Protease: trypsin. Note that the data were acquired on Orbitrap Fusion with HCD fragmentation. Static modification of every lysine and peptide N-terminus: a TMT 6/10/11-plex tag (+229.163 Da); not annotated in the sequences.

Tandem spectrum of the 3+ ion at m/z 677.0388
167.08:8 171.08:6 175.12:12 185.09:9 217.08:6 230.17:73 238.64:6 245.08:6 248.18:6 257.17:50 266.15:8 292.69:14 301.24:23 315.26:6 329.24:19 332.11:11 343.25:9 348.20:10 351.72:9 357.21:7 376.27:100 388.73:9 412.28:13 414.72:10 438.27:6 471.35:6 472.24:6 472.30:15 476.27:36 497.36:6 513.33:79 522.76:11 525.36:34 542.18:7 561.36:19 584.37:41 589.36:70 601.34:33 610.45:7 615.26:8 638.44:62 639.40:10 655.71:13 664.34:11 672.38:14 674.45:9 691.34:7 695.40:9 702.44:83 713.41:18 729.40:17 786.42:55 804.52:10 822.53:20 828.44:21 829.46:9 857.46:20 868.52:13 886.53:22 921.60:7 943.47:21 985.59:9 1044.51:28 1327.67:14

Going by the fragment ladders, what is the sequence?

Precursor m/z 677.0388, charge 3+, neutral mass 2028.095 Da.

y ions read from the C-terminal end; the starting point is water plus a proton (19.018):
y1 376.27: +357.25 = K(+229.16)
y2 513.33: +137.06 = H
y3 584.37: +71.04 = A
y4 713.41: +129.04 = E
y5 828.44: +115.03 = D
y6 943.47: +115.03 = D
y7 1044.51: +101.04 = T
y? 1327.67: +283.16 = a gap (residues unknown)
From the final y ion to the whole peptide (MH+): 701.43 = a mass that would fit D + K(+229.16), after taking off the terminal +229.16

Here is the b series, read from the N-terminus and starting from a proton (1.007):
b1 329.24: +328.23 = V with the terminal +229.16
b2 476.27: +147.03 = M(+15.99)
b3 589.36: +113.09 = L/I
b4 702.44: +113.08 = L/I
b6 886.53: +184.09 = a mass that would fit P + S
b7 985.59: +99.06 = V

So far the sequence reads VM[Oxidation]LL(184.09 Da)VTDDEAHK, with masses in place of the unread parts. Each L may be isoleucine.

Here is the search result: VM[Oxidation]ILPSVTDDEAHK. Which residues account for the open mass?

The gap of 184.09 is PS, calculated 184.085.
Peptide mass: 2028.097 Da (calculated).

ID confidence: confident, 99%
Peak assignments:
376.27,y1
513.33,y2
257.17,y2(2+)
584.37,y3
292.69,y3(2+)
713.41,y4
357.21,y4(2+)
828.44,y5
414.72,y5(2+)
943.47,y6
472.24,y6(2+)
1044.51,y7
522.76,y7(2+)
1327.67,y10
664.34,y10(2+)
329.24,b1
476.27,b2
589.36,b3
702.44,b4
886.53,b6
985.59,b7
695.40,y4-H2O
348.20,y4-H2O(2+)
412.28,b2-CH4SO
525.36,b3-CH4SO
638.44,b4-CH4SO
822.53,b6-CH4SO
868.52,b6-H2O
921.60,b7-CH4SO
301.24,a1
561.36,a3
674.45,a4
655.71,precursor-CH4SO(3+)
167.08,int. PS-H2O
185.09,int. PS
217.08,int. TD
245.08,int. DE
332.11,int. TDD
615.26,int. PSVTDD
230.17,whole tag